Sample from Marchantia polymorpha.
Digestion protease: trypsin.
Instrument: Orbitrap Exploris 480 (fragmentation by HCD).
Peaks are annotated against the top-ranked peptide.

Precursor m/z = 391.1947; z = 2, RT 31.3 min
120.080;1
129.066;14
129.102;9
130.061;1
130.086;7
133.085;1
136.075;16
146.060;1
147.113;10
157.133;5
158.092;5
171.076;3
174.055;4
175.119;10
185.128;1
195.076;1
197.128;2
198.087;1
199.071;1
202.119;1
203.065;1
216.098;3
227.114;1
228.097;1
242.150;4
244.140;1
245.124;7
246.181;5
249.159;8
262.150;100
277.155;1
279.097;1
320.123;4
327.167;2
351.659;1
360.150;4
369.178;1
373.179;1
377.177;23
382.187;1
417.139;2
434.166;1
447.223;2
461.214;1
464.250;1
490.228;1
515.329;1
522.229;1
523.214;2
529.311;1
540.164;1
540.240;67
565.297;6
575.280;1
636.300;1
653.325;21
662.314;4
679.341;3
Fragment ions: 129.066 b2 | 136.075 Y immonium | 157.133 int AI-CO | 158.092 y1-NH3 | 175.119 y1 | 185.128 int AI | 203.065 int DS | 242.150 b3 | 244.140 y2-H2O | 245.124 y2-NH3 | 249.159 int IY-CO | 262.150 y2 | 277.155 int IY | 279.097 int YD | 327.167 y5^2+ | 360.150 y3-NH3 | 377.177 y3 | 382.187 p-H2O^2+ | 522.229 y4-H2O | 523.214 y4-NH3 | 540.240 y4 | 636.300 y5-NH3 | 653.325 y5
Matches:
- GAIYDSR: 98%
Calculated mass: 780.3766 Da | Share of listed intensity explained: 77% | Bond coverage: 5 of 6 | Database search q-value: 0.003 | Neutral mass: 780.375 Da | Stretches of unproven order: G1-A2